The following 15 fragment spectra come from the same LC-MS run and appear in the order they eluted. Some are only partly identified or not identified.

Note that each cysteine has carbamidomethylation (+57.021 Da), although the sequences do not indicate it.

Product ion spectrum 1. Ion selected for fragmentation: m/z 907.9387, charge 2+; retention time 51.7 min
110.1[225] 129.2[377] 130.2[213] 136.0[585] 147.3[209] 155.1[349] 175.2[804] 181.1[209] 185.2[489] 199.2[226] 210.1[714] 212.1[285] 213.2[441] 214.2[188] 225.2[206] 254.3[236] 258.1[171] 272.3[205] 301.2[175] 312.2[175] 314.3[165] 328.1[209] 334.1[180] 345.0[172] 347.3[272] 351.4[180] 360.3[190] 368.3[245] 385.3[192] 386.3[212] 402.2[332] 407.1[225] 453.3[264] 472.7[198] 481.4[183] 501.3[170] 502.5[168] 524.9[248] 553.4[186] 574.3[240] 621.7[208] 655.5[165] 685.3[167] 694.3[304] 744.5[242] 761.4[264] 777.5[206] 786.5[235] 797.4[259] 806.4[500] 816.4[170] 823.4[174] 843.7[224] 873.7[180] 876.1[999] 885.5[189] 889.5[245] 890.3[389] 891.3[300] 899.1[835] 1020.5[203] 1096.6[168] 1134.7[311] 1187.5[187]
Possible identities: {"M[+15.9949]QAHSEETVIVGDNLR": "probable"}
Peaks accounted for:
175.2,y1
402.2,y3
574.3,y5
786.5,y7
885.5,y8
347.3,b3
385.3,y3-NH3
655.5,y6-H2O
258.1,b2-H2O
553.4,b5-H2O
899.1,p-H2O²⁺
110.1,imm(H)

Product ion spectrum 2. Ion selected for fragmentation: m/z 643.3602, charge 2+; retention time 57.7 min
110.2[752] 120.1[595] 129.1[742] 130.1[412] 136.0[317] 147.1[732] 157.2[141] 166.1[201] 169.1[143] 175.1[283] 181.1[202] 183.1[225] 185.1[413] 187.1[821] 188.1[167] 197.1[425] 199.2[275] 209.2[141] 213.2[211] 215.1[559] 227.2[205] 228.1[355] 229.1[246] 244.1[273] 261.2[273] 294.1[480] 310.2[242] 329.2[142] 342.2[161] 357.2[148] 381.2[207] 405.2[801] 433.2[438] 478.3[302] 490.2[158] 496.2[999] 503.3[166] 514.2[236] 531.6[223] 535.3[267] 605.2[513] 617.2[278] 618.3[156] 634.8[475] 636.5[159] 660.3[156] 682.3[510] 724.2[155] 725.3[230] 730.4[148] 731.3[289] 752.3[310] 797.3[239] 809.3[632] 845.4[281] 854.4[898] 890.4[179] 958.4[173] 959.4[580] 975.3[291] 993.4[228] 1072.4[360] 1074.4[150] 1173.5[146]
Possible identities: {"ITLNNLNELNK": "confident"}
Peaks accounted for:
147.1,y1
261.2,y2
503.3,y4
617.2,y5
730.4,y6
958.4,y8
215.1,b2
129.1,y1-H2O
244.1,y2-NH3
197.1,b2-H2O
310.2,b3-H2O
187.1,a2
634.8,p-H2O²⁺

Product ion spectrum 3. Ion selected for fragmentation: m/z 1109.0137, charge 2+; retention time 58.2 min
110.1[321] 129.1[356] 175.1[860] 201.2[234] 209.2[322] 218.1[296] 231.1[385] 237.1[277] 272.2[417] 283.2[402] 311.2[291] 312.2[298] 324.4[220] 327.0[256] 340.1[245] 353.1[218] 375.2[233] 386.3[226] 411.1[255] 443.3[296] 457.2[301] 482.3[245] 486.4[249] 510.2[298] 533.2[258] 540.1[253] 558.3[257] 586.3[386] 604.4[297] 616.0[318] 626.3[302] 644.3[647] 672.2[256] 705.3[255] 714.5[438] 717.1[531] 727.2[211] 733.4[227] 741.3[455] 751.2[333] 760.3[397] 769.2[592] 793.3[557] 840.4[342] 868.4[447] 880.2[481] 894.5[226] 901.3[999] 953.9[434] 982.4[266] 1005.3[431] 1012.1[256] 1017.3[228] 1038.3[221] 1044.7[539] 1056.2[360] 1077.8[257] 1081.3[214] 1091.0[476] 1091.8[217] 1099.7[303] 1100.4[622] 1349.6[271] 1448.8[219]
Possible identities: {"YFFSSHVNTEGGGEASSTAIR": "probable"}
Peaks accounted for:
175.1,y1
705.3,y7
1005.3,y11
1349.6,y14
1448.8,y15
793.3,y16²⁺
953.9,y19²⁺
311.2,b2
769.2,b6
868.4,b7
982.4,b8
443.3,y4-NH3
751.2,b6-H2O
283.2,a2
604.4,a5
741.3,a6
840.4,a7
1099.7,p-H2O²⁺
110.1,imm(H)

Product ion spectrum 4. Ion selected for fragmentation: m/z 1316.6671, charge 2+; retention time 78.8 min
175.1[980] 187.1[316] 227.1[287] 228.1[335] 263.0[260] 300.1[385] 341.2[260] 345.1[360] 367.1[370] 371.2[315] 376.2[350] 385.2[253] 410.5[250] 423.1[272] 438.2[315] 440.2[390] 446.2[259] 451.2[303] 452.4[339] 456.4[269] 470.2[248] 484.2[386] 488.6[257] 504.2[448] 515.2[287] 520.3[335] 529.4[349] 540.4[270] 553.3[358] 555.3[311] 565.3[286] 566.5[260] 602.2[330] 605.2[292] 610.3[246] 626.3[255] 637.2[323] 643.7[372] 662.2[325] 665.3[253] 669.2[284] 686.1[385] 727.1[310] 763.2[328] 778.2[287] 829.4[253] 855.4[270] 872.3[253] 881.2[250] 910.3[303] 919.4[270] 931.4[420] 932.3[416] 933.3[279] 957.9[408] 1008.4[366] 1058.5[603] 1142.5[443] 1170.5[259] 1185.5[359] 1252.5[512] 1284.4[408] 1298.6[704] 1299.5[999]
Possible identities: {"M[+15.9949]DIQITHQVTEFDKEELLTGLR": "probable"}
Peaks accounted for:
175.1,y1
345.1,y3
446.2,y4
1058.5,y9
957.9,y16²⁺
1008.4,y17²⁺
1185.5,y20²⁺
263.0,b2
376.2,b3
504.2,b4
855.4,b7

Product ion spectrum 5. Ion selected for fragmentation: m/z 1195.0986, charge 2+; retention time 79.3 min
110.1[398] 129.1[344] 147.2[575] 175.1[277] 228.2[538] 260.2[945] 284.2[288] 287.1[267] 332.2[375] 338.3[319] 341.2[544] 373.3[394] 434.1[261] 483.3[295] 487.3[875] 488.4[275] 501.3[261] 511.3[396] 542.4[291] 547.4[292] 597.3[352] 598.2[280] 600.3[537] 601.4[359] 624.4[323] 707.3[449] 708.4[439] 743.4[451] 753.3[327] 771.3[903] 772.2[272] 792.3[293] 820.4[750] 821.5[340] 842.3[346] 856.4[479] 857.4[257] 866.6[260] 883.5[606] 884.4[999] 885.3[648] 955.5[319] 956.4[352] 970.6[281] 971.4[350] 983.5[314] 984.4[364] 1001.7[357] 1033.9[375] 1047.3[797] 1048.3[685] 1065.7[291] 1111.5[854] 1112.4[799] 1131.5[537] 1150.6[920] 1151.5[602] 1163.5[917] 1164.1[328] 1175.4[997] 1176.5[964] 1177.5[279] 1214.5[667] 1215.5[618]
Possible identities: {"GNDM[+15.9949]ISHLYQPM[+15.9949]SPSVLNLIK": "confident"}
Peaks accounted for:
147.2,y1
260.2,y2
373.3,y3
487.3,y4
600.3,y5
883.5,y8
970.6,y9
1214.5,y11
287.1,b3
434.1,b4
771.3,b7
884.4,b8
1047.3,b9
1175.4,b10
1065.7,b19²⁺
753.3,y13²⁺ or b7-H2O
110.1,imm(H)
488.4,y4 M+1
772.2,b7 M+1
885.3,b8 M+1
1215.5,y11 M+1

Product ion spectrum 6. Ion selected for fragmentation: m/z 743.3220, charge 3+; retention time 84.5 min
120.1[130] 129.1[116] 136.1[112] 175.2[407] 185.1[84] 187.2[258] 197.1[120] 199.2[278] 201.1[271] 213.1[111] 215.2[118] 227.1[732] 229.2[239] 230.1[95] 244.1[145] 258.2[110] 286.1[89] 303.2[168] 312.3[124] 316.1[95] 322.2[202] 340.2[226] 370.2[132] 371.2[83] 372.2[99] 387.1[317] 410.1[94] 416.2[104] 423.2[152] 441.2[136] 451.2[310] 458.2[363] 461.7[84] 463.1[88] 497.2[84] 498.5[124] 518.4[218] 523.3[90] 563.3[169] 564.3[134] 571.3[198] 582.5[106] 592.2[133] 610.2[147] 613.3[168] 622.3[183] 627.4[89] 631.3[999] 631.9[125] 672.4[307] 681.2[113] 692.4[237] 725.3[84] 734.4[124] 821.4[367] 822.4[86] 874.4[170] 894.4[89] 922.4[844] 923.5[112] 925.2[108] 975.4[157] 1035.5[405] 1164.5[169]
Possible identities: {"M[+15.9949]DM[+15.9949]SLAEDAQETMATLAPDR": "confident"}
Peaks accounted for:
175.2,y1
387.1,y3
458.2,y4
571.3,y5
286.1,y5²⁺
672.4,y6
372.2,y7²⁺
874.4,y8
975.4,y9
410.1,b3
497.2,b4
610.2,b5
681.2,b6
925.2,b8
627.4,b11²⁺
370.2,y3-NH3
441.2,y4-NH3
725.3,y7-H2O
592.2,b5-H2O
734.4,b13-H2O²⁺

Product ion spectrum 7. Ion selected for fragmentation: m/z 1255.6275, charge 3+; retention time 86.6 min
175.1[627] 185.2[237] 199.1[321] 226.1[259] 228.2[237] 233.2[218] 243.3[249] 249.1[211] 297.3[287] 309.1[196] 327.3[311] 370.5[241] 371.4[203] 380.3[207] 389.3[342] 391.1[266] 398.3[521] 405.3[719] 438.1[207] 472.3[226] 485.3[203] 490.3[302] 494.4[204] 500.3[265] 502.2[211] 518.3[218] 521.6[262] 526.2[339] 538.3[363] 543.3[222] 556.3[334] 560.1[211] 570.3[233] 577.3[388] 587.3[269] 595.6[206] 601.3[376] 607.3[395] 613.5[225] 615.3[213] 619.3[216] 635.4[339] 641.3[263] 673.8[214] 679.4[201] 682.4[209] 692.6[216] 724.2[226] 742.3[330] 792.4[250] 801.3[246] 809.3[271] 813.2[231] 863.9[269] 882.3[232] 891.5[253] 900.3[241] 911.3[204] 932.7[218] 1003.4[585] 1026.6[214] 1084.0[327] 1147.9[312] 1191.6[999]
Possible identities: {"TPQAGTGEASVIADTAAGPETLNVEDHEPTLFELKR": "probable"}
Peaks accounted for:
175.1,y1
692.6,y5
1003.4,y8
635.4,y10²⁺
1084.0,y18²⁺
1147.9,y20²⁺
199.1,b2
327.3,b3
556.3,b6
613.5,b7
813.2,b9
900.3,b10
309.1,b3-H2O
380.3,b4-H2O
438.1,b5-NH3
538.3,b6-H2O
882.3,b10-H2O
398.3,b4 or y3-H2O
742.3,b8 or y19³⁺

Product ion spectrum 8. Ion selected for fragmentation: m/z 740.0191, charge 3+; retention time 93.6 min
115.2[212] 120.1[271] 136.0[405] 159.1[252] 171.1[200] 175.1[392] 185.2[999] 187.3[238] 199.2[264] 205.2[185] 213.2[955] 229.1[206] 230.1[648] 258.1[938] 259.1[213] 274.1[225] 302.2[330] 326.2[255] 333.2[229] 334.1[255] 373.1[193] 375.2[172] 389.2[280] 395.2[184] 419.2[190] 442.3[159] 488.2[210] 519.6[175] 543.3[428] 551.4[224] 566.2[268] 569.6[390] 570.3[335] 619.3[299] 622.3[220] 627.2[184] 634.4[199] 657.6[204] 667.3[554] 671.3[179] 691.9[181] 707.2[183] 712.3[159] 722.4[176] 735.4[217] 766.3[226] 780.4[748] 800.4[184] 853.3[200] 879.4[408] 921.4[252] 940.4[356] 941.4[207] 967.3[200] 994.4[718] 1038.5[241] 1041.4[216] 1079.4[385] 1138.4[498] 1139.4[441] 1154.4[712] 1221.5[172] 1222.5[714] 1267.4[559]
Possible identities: {"GM[+15.9949]EIEYVELPTSSFAEMIR": "confident"}
Peaks accounted for:
175.1,y1
419.2,y3
619.3,y5
766.3,y6
853.3,y7
940.4,y8
1041.4,y9
1138.4,y10
569.6,y10²⁺
205.2,b2
334.1,b3
967.3,b8
800.4,b14²⁺
120.1,imm(F)
136.0,imm(Y)
941.4,y8 M+1
1139.4,y10 M+1

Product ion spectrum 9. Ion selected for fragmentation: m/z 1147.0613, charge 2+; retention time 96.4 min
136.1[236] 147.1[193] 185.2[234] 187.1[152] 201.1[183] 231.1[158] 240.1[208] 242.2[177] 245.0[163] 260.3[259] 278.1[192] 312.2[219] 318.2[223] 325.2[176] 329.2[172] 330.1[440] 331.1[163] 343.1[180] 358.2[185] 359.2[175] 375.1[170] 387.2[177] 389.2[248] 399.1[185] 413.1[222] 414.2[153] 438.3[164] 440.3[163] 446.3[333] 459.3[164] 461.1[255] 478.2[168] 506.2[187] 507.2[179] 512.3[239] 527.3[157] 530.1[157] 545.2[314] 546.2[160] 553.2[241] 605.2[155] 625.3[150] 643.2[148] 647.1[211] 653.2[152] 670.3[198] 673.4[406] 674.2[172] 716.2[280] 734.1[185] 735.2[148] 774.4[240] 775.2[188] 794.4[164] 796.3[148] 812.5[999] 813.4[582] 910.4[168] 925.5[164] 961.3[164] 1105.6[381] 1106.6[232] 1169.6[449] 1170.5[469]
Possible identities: {"DDVMGESLYNPM[+15.9949]LPGIVADLK": "confident"}
Peaks accounted for:
147.1,y1
260.3,y2
375.1,y3
446.3,y4
545.2,y5
812.5,y8
925.5,y9
1169.6,y11
231.1,b2
330.1,b3
461.1,b4
647.1,b6
734.1,b7
242.2,y2-H2O
358.2,y3-NH3
527.3,y5-H2O
794.4,y8-H2O
312.2,b3-H2O
716.2,b7-H2O
136.1,imm(Y)
813.4,y8 M+1

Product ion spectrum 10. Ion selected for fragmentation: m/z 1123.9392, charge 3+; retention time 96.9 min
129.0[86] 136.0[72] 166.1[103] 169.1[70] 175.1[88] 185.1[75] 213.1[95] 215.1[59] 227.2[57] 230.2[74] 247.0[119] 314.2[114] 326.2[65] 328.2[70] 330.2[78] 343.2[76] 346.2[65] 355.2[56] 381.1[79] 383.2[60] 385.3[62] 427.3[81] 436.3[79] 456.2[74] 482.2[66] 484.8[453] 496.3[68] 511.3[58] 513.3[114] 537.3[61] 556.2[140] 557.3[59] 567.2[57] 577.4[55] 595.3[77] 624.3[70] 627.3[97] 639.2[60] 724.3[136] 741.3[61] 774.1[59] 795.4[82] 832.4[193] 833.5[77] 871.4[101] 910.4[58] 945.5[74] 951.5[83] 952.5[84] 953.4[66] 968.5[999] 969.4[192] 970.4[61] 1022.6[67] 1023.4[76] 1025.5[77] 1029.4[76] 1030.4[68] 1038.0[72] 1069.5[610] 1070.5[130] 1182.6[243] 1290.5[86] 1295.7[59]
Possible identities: {"VLDGGGKPLDGLPAPDTLETGALITPPFNPLQR": "probable"}
Peaks accounted for:
175.1,y1
513.3,y4
871.4,y7
436.3,y7²⁺
968.5,y8
484.8,y8²⁺
1069.5,y9
1182.6,y10
1295.7,y11
213.1,b2
328.2,b3
385.3,b4
724.3,b8
952.5,b10
1290.5,b14
1038.0,b22²⁺
951.5,y8-NH3
185.1,a2
314.2,b7²⁺ or y5²⁺
627.3,y5 or b7
969.4,y8 M+1
1070.5,y9 M+1

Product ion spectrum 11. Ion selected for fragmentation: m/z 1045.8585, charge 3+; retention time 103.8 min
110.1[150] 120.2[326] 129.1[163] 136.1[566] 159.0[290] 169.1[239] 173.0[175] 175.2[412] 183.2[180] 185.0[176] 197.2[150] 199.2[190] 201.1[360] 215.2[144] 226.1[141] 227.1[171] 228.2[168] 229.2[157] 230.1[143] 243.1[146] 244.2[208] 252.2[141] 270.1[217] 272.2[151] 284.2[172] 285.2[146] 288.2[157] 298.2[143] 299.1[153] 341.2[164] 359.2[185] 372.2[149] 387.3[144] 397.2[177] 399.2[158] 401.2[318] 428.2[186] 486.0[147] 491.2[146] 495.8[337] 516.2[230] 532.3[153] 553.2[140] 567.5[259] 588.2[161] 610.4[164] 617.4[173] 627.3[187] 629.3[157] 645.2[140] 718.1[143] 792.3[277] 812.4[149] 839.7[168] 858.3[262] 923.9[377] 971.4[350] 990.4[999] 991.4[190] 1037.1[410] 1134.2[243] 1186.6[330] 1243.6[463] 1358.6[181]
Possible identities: {"ESGAHYGGVLYVDSLSAADGPVPTYLDLLR": "confident"}
Peaks accounted for:
175.2,y1
288.2,y2
401.2,y3
201.1,y3²⁺
516.2,y4
629.3,y5
792.3,y6
990.4,y8
495.8,y8²⁺
1186.6,y10
1243.6,y11
1358.6,y12
645.2,b6
858.3,b9
971.4,b10
617.4,b12²⁺
270.1,y2-H2O
136.1,imm(Y)
991.4,y8 M+1

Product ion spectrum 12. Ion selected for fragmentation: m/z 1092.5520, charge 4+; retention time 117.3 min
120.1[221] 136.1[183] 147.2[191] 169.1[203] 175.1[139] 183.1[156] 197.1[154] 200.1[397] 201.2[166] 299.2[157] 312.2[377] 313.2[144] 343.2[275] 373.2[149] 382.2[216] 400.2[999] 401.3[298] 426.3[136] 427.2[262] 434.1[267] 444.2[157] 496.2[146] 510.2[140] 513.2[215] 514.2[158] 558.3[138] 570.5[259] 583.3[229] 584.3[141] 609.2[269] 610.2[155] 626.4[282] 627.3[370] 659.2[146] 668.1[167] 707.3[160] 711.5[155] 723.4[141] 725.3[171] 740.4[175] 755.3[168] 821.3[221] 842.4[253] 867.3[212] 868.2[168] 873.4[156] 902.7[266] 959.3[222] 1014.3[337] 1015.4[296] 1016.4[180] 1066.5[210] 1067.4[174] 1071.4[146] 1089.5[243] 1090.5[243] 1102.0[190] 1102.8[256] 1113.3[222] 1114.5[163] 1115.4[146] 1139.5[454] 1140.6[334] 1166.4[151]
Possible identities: {"RPLTDIVGVYNPHDPQLTDALAQVTDPVDIVFCCLGTTR": "probable"}
Peaks accounted for:
175.1,y1
434.1,y4
707.3,y6
867.3,y7
1014.3,y8
1113.3,y9
1139.5,y30³⁺
583.3,b5
1066.5,b19²⁺
1102.0,b20²⁺
120.1,imm(F)
136.1,imm(Y)

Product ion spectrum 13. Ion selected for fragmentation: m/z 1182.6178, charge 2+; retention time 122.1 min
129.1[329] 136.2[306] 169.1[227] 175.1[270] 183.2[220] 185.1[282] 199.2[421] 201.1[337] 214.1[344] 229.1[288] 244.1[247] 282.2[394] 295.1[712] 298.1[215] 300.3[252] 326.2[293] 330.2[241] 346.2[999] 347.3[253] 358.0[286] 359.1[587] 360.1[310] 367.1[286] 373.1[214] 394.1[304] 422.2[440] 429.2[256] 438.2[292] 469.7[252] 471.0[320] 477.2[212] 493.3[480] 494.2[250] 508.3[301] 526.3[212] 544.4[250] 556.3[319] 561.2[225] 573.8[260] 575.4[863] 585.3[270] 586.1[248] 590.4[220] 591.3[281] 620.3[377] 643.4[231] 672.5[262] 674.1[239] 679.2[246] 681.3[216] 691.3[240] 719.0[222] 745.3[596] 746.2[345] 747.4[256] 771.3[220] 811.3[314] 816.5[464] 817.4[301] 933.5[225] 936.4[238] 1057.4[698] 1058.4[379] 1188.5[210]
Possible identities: {"VVM[+15.9949]M[+15.9949]PLDASSLMGAIAGISELVK": "likely", "VVM[+15.9949]MPLDASSLM[+15.9949]GAIAGISELVK": "unlikely", "VVMM[+15.9949]PLDASSLM[+15.9949]GAIAGISELVK": "unlikely"}
Peaks accounted for under the best match:
359.1,y3
575.4,y5
745.3,y7
816.5,y8
1057.4,y11
1188.5,y12
936.4,y19²⁺
199.2,b2
346.2,b3
493.3,b4
590.4,b5
129.1,y1-H2O
229.1,y2-NH3
746.2,y7 M+1
817.4,y8 M+1
1058.4,y11 M+1

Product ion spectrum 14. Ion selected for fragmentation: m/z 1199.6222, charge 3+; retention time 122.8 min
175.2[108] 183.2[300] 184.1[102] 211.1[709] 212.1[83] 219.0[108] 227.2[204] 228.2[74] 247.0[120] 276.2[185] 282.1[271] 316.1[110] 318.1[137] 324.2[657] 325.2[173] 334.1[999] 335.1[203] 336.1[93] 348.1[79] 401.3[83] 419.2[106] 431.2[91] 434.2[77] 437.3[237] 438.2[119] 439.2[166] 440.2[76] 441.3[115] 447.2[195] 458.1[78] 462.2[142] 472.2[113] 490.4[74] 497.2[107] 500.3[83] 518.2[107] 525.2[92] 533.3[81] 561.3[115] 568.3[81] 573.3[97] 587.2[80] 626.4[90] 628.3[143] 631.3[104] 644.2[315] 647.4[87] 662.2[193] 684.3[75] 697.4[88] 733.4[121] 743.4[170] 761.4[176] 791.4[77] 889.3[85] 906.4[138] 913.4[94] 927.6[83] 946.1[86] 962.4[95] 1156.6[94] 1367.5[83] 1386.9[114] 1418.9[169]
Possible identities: {"VTVM[+15.9949]ASGVPAGLGEPVFDRLDADIAHALM[+15.9949]SINAVK": "probable"}
Peaks accounted for:
431.2,y4
631.3,y6
962.4,y9
927.6,y17²⁺
1418.9,y27²⁺
447.2,b4
518.2,b5
662.2,b7
761.4,b8
183.2,b2-H2O
282.1,b3-H2O
500.3,b5-H2O
587.2,b6-H2O
644.2,b7-H2O
743.4,b8-H2O
419.2,a4
490.4,a5
1156.6,b13 or y21²⁺

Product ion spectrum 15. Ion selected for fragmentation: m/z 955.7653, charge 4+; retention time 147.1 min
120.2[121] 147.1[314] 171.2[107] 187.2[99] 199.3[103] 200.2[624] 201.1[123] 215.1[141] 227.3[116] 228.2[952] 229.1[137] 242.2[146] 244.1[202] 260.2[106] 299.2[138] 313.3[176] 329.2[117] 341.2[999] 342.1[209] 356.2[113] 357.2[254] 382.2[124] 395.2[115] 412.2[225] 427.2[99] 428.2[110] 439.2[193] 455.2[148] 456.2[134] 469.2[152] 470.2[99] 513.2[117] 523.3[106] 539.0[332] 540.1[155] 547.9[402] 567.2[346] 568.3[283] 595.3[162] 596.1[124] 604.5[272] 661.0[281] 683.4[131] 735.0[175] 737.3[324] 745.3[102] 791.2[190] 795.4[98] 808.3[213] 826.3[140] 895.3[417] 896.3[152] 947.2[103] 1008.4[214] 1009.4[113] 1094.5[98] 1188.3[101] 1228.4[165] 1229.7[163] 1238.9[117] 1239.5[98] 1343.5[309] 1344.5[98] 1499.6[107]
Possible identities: {"IARPQEIANTILFLASDLASHITLQDIVVDGGSTLGA": "probable"}
Peaks accounted for:
147.1,y2
260.2,y3
341.2,b3
171.2,b3²⁺
808.3,b7
1094.5,b10
547.9,b10²⁺
604.5,b11²⁺
661.0,b12²⁺
791.2,b14²⁺
1188.3,b22²⁺
1238.9,b23²⁺
242.2,y3-H2O
313.3,a3
826.3,b23³⁺ or b15²⁺
120.2,imm(F)

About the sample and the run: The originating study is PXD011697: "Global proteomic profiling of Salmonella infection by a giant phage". The specimen is from Salmonella phage SPN3US. Conditions of this sample: material: cells; medium: M9CA medium with glucose. The proteins underwent trypsin digestion. The peptides were measured on Orbitrap Fusion Lumos. Fragment m/z values are accurate only to about 0.5.